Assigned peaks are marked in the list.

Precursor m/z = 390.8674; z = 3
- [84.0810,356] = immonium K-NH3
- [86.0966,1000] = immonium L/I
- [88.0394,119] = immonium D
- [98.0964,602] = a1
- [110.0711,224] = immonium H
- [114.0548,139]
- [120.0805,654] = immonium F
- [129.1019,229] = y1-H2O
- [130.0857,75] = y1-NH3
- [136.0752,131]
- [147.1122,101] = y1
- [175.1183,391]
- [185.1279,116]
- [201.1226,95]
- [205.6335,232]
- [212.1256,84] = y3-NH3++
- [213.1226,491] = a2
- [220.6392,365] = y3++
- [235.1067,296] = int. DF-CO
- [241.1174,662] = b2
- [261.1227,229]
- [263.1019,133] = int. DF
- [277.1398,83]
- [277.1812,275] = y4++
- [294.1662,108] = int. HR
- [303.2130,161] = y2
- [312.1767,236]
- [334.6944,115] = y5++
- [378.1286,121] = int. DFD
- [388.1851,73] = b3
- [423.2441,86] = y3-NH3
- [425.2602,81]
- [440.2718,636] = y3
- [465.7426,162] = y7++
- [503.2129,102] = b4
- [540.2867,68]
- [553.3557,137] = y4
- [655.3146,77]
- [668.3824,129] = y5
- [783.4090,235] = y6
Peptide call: (+26.02)-VDFDDIHRK
Estimated probability: 90%
Lower-ranked matches: n/a
Modifications: an acetaldehyde adduct on the N-terminus
Precursor error: -2.2 ppm
Bonds covered: 7 of 8
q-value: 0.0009

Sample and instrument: This sample is of Mus musculus origin. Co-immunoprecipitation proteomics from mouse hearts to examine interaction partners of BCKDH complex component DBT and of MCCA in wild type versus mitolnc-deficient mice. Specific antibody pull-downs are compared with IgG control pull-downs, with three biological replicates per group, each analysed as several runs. Sample conditions: genotype: wild type; treatment: anti-MCCA antibody pull-down. Protein digestion was performed with trypsin. Instrument: Q Exactive, HCD.